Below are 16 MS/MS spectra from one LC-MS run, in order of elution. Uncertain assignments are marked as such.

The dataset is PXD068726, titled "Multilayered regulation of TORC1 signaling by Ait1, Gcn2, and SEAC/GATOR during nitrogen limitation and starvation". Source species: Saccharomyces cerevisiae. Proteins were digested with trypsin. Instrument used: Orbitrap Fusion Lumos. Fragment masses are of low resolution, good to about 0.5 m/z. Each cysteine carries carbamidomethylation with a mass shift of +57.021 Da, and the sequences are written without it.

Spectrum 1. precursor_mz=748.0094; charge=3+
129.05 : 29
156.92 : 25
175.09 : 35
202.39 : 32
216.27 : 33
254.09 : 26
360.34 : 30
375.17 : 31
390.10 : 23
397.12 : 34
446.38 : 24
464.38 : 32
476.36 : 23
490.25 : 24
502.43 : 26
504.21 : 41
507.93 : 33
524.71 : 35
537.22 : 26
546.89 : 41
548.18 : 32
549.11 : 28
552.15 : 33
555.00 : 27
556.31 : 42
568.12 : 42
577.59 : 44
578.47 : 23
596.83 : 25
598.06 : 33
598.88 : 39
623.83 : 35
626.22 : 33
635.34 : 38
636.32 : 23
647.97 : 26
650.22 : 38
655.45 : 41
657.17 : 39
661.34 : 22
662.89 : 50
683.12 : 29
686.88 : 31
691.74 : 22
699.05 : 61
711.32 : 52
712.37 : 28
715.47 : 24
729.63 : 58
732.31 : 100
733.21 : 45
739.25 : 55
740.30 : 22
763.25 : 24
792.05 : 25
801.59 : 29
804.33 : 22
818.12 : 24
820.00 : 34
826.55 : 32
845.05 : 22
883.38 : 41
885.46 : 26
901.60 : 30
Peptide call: RPTSPSISGS(+79.97)GSGGNSPSSSAGAR picked at isotope +1 35%; RPTSPSISGSGS(+79.97)GGNSPSSSAGAR picked at isotope +1 30%; RPTSPSISGSGSGGNS(+79.97)PSSSAGAR picked at isotope +1 30%
Fragment matches (best match):
129.05	a1
175.09	y1
254.09	b2
524.71	y12 2+
548.18	y6
568.12	y13 2+
598.06	b12 2+
626.22	b6 or b13 2+
635.34	y7
662.89	b15-H3PO4 2+
732.31	y8
733.21	y8 iso1
739.25	b7
740.30	b7 iso1
804.33	b17 2+
883.38	b9
885.46	b20-H3PO4 2+

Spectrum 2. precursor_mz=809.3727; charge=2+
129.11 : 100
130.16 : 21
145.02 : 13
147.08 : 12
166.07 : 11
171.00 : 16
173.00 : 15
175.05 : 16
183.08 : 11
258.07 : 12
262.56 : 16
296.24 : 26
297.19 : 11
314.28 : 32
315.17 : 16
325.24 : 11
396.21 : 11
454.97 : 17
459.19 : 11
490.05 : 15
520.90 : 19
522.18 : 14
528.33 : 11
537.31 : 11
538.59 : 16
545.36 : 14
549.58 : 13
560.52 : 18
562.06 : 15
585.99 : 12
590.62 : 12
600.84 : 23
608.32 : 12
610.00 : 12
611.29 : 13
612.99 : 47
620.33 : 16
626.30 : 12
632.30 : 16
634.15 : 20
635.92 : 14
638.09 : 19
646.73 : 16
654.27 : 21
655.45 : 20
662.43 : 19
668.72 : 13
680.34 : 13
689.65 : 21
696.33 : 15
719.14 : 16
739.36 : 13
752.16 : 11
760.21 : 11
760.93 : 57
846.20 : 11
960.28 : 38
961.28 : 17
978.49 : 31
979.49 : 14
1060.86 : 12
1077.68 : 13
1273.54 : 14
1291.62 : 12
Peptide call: KVPTDPSSS(+79.97)QEYAK picked at isotope +1 20%; KVPTDPS(+79.97)SSQEYAK picked at isotope +1 15%; KVPTDPSS(+79.97)SQEYAK picked at isotope +1 10%; KVPT(+79.97)DPSSSQEYAK picked at isotope +1 5%; anything else 50%
Fragment matches (best match):
129.11	y1-H2O
147.08	y1
325.24	b3
620.33	b6-H2O or y5-H2O
646.73	y11 2+ or y12-H3PO4 2+
760.21	precursor-H3PO4 2+
978.49	y9-H3PO4
1291.62	y12-H3PO4

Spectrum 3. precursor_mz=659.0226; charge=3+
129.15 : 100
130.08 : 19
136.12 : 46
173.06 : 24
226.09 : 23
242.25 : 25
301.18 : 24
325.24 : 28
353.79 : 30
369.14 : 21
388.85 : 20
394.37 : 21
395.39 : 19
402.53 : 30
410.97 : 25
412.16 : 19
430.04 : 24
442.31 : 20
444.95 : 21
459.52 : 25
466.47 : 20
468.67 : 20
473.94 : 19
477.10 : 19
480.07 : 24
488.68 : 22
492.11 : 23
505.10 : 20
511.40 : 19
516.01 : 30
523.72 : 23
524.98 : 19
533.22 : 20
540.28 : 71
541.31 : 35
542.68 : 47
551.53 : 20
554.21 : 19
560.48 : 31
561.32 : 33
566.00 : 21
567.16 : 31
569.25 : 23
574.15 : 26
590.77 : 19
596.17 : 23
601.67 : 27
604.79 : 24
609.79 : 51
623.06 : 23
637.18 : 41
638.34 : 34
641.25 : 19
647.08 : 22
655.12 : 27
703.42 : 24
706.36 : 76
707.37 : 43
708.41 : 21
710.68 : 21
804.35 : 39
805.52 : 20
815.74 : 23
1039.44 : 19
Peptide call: IKTEPVQSSSLPS(+79.97)PPAKK picked at isotope +1 85%; anything else 15%
Calculated mass: 1973.0235 Da
Matched intensity: 25%
Fragment matches:
129.15	y1-H2O
242.25	b2
325.24	b3-H2O
442.31	b8 2+
459.52	y8 2+
540.28	y5
569.25	b5
703.42	y13 2+
706.36	y7-H3PO4
804.35	y7
805.52	y7 iso1

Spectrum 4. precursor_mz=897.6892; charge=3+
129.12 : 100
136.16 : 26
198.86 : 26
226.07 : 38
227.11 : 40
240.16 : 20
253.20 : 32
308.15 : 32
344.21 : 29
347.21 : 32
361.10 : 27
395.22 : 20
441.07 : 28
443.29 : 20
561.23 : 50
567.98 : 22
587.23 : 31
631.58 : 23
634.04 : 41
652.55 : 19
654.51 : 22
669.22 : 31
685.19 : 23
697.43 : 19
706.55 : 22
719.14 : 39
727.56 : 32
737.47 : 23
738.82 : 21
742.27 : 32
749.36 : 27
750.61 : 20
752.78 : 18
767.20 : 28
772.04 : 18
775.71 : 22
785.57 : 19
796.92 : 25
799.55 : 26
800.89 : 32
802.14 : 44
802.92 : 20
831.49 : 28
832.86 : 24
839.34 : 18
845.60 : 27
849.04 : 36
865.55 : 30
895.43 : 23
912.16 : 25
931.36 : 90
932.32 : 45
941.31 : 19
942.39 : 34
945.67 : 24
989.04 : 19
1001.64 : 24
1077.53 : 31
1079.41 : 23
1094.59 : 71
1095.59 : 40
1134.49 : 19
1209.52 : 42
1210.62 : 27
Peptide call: GMHDNNGADLDDKDYGS(+79.97)EDEAVSR picked at isotope +1 65%; anything else 35%
Fragment matches:
136.16	immonium Y
308.15	b3-H2O
344.21	y3-NH3
361.10	y3
441.07	b4
561.23	y5
654.51	y11 2+
669.22	b6
775.71	y13 2+
831.49	b15 2+
912.16	b9
931.36	y9-H3PO4
932.32	y9-H3PO4 iso1
1094.59	y10-H3PO4
1095.59	y10-H3PO4 iso1
1209.52	y11-H3PO4 or b23-H3PO4 2+

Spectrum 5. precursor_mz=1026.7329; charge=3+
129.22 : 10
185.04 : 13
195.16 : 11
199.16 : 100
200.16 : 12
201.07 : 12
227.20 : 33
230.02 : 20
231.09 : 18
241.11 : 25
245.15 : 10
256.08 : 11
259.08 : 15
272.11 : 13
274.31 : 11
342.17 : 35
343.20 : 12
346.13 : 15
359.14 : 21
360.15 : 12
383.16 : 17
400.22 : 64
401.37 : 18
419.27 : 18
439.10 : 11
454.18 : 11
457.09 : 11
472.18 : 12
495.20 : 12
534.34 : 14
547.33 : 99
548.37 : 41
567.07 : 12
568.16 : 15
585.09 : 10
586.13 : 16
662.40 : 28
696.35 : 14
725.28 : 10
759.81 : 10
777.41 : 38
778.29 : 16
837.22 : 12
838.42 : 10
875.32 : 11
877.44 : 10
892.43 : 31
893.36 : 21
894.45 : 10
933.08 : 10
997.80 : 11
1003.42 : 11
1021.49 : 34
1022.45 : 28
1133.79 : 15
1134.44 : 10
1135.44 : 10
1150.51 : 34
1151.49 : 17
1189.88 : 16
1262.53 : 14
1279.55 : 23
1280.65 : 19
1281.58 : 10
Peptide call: IIDNEQS(+79.97)DAEEDDDEEEEDDDFPRK picked at isotope +1 98%
Calculated mass: 3076.1466 Da
Matched intensity: 58%
Fragment matches:
199.16	a2
227.20	b2
274.31	y4 2+
342.17	b3
400.22	y3
401.37	y3 iso1
547.33	y4
548.37	y4 iso1
662.40	y5
696.35	b6-NH3
777.41	y6
778.29	y6 iso1
877.44	y14 2+
892.43	y7
893.36	y7 iso1
1003.42	y8-H2O
1021.49	y8
1022.45	y8 iso1
1150.51	y9
1151.49	y9 iso1
1262.53	y10-NH3 or y21-H3PO4 2+
1279.55	y10
1280.65	y10 iso1

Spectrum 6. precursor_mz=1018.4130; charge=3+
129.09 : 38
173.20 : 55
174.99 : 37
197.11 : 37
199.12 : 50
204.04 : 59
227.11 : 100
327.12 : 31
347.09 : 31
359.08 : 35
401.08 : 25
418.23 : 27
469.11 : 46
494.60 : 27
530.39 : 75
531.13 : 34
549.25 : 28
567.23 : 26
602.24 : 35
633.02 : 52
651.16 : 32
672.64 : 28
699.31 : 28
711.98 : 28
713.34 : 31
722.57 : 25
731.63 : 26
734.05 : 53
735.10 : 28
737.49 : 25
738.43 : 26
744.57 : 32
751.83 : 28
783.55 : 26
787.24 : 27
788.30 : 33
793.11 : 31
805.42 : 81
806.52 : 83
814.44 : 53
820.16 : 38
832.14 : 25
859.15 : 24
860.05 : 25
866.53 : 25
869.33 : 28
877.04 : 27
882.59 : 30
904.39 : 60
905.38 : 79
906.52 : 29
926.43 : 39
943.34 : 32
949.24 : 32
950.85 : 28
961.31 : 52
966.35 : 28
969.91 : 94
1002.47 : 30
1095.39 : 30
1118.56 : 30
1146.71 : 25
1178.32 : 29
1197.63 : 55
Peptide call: TVPEQENDES(+79.97)DTS(+79.97)PESNEVATNTAATR picked at isotope +1 20%; T(+79.97)VPEQENDESDTS(+79.97)PESNEVATNTAATR picked at isotope +1 20%; TVPEQENDESDTS(+79.97)PES(+79.97)NEVATNTAATR picked at isotope +1 10%; T(+79.97)VPEQENDESDTSPES(+79.97)NEVATNTAATR picked at isotope +1 10%; anything else 40%
Fragment matches (best match):
173.20	a2
174.99	y1
347.09	y3
401.08	y4-NH3
418.23	y4
633.02	y6
734.05	y7
735.10	y7 iso1
787.24	y8-H2O
805.42	y8
814.44	y15 2+
904.39	y9
961.31	b17-H3PO4 2+

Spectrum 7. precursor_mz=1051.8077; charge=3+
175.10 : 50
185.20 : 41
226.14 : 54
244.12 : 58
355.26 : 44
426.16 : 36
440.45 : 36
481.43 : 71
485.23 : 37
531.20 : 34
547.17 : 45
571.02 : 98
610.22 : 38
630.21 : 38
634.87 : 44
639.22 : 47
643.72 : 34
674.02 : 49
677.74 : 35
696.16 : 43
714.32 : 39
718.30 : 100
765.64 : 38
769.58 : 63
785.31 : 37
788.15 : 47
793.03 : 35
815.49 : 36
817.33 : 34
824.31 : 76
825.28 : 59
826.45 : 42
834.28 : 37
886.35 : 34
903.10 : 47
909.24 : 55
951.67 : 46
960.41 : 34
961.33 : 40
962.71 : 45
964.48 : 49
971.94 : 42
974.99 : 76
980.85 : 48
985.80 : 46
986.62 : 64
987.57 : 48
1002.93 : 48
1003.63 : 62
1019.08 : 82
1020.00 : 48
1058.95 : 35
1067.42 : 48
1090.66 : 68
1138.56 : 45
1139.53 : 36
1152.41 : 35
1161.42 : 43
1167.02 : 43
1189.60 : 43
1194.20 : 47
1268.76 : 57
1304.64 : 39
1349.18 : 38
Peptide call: S(+79.97)RES(+79.97)ITPNGMDDVSISNVEHPRPTEPK picked at isotope +1 40%; S(+79.97)RESIT(+79.97)PNGMDDVSISNVEHPRPTEPK picked at isotope +1 25%; SRES(+79.97)IT(+79.97)PNGMDDVSISNVEHPRPTEPK picked at isotope +1 15%; anything else 20%
Fragment matches (best match):
226.14	b2-H3PO4 or y2-H2O
244.12	y2
531.20	y14 3+
571.02	y5
824.31	y7
834.28	b6
903.10	y16 2+
960.41	y17 2+
961.33	y8
1019.08	precursor-H3PO4 3+
1090.66	y9
1189.60	y10

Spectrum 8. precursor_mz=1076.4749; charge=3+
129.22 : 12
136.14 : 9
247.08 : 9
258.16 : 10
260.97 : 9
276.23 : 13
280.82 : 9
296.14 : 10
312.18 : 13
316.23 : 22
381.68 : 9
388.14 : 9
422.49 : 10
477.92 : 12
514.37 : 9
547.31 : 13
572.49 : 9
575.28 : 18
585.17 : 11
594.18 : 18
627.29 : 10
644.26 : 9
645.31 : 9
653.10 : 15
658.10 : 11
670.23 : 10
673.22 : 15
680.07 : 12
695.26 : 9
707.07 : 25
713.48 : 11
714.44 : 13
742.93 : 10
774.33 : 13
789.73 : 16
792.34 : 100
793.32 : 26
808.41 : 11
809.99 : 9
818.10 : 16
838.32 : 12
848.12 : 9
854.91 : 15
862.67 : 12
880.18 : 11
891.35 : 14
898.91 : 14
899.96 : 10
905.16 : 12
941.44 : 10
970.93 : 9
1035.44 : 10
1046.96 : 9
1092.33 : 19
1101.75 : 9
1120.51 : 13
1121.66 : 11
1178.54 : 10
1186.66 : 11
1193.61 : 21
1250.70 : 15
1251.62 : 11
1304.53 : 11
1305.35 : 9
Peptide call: TGS(+79.97)PHLPQGTMDAEQTNMGTNSVPTSSASSR picked at isotope +1 65%; T(+79.97)GSPHLPQGTMDAEQTNMGTNSVPTSSASSR picked at isotope +1 25%
Fragment matches (best match):
280.82	b5 2+
575.28	b6-H3PO4
594.18	y6
673.22	b6
695.26	y7
774.33	y8-H2O
792.34	y8
793.32	y8 iso1
891.35	y9
1092.33	y11
1193.61	y12
1250.70	y13
1251.62	y13 iso1

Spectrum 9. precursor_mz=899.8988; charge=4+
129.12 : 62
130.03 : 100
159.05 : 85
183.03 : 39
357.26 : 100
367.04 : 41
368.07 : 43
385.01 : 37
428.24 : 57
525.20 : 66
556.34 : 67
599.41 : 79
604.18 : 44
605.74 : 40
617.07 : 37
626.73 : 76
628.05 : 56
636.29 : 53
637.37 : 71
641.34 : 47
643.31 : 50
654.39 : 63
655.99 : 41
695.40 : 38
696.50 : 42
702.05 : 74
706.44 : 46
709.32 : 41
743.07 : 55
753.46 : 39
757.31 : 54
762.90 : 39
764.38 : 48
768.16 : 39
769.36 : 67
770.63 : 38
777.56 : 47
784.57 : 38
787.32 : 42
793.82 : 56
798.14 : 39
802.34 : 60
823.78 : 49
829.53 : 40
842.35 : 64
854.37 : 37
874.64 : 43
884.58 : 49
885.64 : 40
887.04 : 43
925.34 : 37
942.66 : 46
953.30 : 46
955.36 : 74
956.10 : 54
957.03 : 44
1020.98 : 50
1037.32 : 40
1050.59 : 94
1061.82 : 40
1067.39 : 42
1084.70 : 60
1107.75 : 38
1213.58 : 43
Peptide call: KSS(+79.97)DIDQVNNAEDPSRDTSGWEEADDEPAPIK picked at isotope +1 55%; KS(+79.97)SDIDQVNNAEDPSRDTSGWEEADDEPAPIK picked at isotope +1 40%
Fragment matches (best match):
159.05	immonium W
357.26	y3
428.24	y4
525.20	y5
626.73	b11 2+
654.39	y6
769.36	y7
854.37	b7
884.58	y8
953.30	b8
955.36	y9
1050.59	y19 2+
1067.39	b9
1084.70	y10
1213.58	y11

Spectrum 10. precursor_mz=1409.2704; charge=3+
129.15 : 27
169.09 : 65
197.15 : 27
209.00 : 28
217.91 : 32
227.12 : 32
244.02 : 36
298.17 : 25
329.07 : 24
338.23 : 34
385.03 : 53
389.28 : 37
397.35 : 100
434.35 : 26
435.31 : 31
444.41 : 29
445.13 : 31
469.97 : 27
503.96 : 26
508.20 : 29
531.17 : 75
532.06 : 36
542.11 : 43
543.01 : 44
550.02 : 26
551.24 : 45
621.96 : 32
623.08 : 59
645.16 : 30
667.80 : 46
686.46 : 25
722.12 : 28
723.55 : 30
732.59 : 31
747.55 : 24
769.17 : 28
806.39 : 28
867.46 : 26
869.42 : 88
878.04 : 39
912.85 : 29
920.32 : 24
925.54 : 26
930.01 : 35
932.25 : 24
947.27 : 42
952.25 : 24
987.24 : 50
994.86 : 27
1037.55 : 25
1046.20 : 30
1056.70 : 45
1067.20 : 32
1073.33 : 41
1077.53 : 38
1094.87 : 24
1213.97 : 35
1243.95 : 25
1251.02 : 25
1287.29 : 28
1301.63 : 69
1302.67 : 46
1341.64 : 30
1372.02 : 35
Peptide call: ENEPVAEVADENKM(+15.99)PEDTTDVEQVAS(+79.97)PNDNESNPSEAK picked at isotope +1 75%; ENEPVAEVADENKM(+15.99)PEDTT(+79.97)DVEQVASPNDNESNPSEAK picked at isotope +1 5%; anything else 20%
Fragment matches (best match):
129.15	y1-H2O
217.91	y2
244.02	b2
329.07	y3-H2O
434.35	y4
469.97	b4
531.17	y5
645.16	y6
769.17	b7
1213.97	y22 2+
1301.63	y12
1302.67	y12 iso1

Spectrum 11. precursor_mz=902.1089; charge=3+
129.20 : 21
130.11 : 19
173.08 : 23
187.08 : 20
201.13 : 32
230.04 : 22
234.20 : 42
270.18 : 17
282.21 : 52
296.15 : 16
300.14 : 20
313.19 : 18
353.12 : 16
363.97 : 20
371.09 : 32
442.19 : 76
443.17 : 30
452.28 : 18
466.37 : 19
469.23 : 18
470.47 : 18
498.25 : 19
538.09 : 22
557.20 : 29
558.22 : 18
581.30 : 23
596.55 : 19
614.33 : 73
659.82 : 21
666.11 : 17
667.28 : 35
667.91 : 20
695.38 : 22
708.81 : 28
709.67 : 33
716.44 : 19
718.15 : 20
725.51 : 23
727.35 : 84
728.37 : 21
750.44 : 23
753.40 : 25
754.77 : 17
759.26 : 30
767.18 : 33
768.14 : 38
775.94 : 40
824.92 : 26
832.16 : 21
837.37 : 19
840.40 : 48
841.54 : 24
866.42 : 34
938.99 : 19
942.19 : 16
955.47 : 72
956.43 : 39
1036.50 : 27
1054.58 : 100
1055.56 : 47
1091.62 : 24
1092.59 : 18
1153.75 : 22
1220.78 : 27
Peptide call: VSLSS(+79.97)PKSPQENDTVVDILGDAHSK picked at isotope +1 50%; VSLSSPKS(+79.97)PQENDTVVDILGDAHSK picked at isotope +1 35%; VSLS(+79.97)SPKSPQENDTVVDILGDAHSK picked at isotope +1 10%
Fragment matches (best match):
187.08	b2
234.20	y2
282.21	b3-H2O
300.14	b3
371.09	y3
442.19	y4
443.17	y4 iso1
557.20	y5
614.33	y6
667.91	b12 2+
716.44	b13-H2O 2+
725.51	b13 2+
727.35	y7
728.37	y7 iso1
775.94	b14 2+
840.40	y8
841.54	y8 iso1
866.42	b8
955.47	y9
956.43	y9 iso1
1036.50	y10-H2O or b19-H2O 2+
1054.58	y10
1055.56	y10 iso1
1091.62	b10
1092.59	b10 iso1
1153.75	y11 or y22-H3PO4 2+

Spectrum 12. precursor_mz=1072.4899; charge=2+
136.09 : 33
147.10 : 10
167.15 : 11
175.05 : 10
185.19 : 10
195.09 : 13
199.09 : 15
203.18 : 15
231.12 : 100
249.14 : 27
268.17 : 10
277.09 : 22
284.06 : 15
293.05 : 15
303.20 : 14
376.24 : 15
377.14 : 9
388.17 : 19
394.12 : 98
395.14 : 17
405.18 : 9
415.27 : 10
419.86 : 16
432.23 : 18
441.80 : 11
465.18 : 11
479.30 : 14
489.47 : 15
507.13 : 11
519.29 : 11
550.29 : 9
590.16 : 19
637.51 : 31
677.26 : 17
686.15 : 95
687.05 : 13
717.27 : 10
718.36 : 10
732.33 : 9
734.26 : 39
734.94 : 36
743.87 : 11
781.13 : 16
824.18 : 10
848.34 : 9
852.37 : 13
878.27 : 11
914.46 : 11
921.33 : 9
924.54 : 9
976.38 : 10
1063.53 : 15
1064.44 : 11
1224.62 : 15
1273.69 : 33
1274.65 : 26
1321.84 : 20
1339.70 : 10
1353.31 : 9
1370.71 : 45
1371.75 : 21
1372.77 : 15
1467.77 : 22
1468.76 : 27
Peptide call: TEYLAPPPLSEEQASS(+79.97)TDK picked at isotope +1 50%; TEYLAPPPLSEEQASST(+79.97)DK picked at isotope +1 25%; TEYLAPPPLSEEQAS(+79.97)STDK picked at isotope +1 20%
Fragment matches (best match):
136.09	immonium Y
147.10	y1
203.18	a2
231.12	b2
376.24	b3-H2O
394.12	b3
395.14	b3 iso1
432.23	y4-H3PO4
479.30	a4
489.47	b4-H2O
507.13	b4
519.29	y5-H3PO4
550.29	a5
637.51	y12-H3PO4 2+
686.15	y13-H3PO4 2+ or y12 2+
718.36	y7-H3PO4
734.94	y13 2+
976.38	y9-H3PO4
1273.69	y12-H3PO4
1370.71	y13-H3PO4
1467.77	y14-H3PO4
1468.76	y13

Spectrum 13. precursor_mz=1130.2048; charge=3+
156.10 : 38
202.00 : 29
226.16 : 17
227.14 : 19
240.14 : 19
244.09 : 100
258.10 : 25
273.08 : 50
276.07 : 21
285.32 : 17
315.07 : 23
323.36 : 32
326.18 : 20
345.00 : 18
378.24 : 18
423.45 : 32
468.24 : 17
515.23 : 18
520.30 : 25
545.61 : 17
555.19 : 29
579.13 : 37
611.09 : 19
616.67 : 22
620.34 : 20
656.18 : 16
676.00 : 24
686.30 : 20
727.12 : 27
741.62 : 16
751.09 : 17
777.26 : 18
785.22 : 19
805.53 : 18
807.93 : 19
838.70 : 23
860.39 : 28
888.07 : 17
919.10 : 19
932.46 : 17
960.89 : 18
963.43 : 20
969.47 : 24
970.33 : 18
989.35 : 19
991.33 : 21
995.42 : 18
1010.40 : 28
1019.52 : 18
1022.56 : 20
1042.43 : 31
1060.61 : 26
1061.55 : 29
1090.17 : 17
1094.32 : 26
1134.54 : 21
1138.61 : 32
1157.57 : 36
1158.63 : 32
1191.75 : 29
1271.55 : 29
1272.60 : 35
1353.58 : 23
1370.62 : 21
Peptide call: HSDNTTATTINDVPPPIDVGEATT(+79.97)PTMTSVPK picked at isotope +1 50%; HSDNTTATTINDVPPPIDVGEAT(+79.97)TPTMTSVPK picked at isotope +1 20%; HSDNTTATTINDVPPPIDVGEATTPTMT(+79.97)SVPK picked at isotope +1 10%; HSDNTTATTINDVPPPIDVGEATTPTMTS(+79.97)VPK picked at isotope +1 5%; anything else 15%
Fragment matches (best match):
226.16	y2-H2O
227.14	y2-NH3
244.09	y2
326.18	y3-NH3
555.19	b5
579.13	b11 2+
656.18	b6
686.30	b13 2+
727.12	b7
860.39	y8
888.07	b17 2+
960.89	y18 2+
995.42	b19 2+
1042.43	b10
1271.55	b12
1353.58	b13-NH3
1370.62	b13

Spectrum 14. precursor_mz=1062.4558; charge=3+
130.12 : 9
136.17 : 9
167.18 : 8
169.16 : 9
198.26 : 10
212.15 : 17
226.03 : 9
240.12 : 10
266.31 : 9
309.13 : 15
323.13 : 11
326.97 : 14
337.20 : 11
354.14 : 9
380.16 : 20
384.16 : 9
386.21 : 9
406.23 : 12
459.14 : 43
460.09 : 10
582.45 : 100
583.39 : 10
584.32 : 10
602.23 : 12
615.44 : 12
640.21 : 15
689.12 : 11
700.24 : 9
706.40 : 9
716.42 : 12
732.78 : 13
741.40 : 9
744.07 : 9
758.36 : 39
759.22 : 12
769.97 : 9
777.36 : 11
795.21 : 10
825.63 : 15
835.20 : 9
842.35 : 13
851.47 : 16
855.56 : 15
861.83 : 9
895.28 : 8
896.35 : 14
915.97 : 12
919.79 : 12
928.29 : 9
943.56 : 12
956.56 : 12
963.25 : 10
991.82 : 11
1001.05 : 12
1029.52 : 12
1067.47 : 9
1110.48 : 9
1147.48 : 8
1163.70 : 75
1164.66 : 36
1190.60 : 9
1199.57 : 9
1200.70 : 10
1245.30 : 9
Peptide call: T(+79.97)LS(+79.97)NPNDFQEPNYLLDPGNHPSDHFR picked at isotope +1 50%; T(+79.97)LSNPNDFQEPNY(+79.97)LLDPGNHPSDHFR picked at isotope +1 5%; anything else 45%
Fragment matches (best match):
136.17	immonium Y
459.14	y3
460.09	y3 iso1
582.45	y10 2+
689.12	b6-H3PO4
741.40	y6-NH3
758.36	y6
759.22	y6 iso1
895.28	y7
1029.52	precursor-H3PO4 3+
1163.70	y10
1164.66	y10 iso1
1199.57	y20 2+

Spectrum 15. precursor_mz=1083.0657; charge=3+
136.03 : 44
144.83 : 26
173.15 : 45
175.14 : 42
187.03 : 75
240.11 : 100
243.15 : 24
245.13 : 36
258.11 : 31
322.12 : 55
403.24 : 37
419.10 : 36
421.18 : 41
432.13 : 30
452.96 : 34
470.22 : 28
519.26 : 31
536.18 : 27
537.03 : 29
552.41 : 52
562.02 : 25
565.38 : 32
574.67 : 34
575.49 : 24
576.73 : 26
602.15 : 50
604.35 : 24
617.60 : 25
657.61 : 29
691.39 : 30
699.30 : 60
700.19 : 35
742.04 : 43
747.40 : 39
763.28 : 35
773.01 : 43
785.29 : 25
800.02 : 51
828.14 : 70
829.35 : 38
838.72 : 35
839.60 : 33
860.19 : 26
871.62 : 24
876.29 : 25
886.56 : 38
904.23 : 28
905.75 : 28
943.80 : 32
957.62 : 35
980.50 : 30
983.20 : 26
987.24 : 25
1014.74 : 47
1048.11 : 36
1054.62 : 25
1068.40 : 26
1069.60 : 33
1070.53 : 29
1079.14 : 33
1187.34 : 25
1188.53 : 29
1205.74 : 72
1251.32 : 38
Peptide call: GSLEGEDNGNS(+79.97)DGADGEMDEDDEEYDVFR picked at isotope +1 70%; GS(+79.97)LEGEDNGNSDGADGEMDEDDEEYDVFR picked at isotope +1 15%; anything else 15%
Fragment matches (best match):
136.03	immonium Y
175.14	y1
240.11	b3-H2O
258.11	b3
322.12	y2
421.18	y3
536.18	y4
699.30	y5
700.19	y5 iso1
785.29	b8-NH3
1187.34	y9

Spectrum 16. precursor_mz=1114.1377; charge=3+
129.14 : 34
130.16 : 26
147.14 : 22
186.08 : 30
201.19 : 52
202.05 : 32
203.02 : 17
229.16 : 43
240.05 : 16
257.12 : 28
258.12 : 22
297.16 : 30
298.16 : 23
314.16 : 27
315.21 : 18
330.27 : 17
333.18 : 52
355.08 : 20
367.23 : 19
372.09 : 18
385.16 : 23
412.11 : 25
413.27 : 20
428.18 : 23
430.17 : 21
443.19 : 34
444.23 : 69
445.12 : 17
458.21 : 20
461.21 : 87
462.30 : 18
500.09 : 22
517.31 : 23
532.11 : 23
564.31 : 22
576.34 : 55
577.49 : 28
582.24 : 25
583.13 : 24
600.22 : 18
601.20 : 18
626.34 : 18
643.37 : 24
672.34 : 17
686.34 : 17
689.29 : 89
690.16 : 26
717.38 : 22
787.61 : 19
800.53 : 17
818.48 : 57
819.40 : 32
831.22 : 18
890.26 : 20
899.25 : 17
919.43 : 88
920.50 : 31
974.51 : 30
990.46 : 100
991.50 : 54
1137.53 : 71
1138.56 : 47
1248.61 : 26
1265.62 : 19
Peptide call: EVSNSTVDADN(+0.98)GAS(+79.97)DFEAGQQFATELDQGEK 90%
Calculated mass: 3339.3576 Da
Precursor error: +10.1 ppm
Matched intensity: 64%
Fragment matches:
129.14	y1-H2O
147.14	y1
201.19	a2
229.16	b2
333.18	y3
412.11	b4-H2O
430.17	b4
444.23	y4-NH3
445.12	y4-NH3 iso1
461.21	y4
462.30	y4 iso1
500.09	b5-NH3
517.31	b5
576.34	y5
577.49	y5 iso1
600.22	b6-H2O
672.34	y6-NH3
689.29	y6
690.16	y6 iso1
717.38	b7
818.48	y7
819.40	y7 iso1
919.43	y8
920.50	y8 iso1
974.51	b19 2+
990.46	y9
991.50	y9 iso1
1137.53	y10
1138.56	y10 iso1
1248.61	y11-NH3
1265.62	y11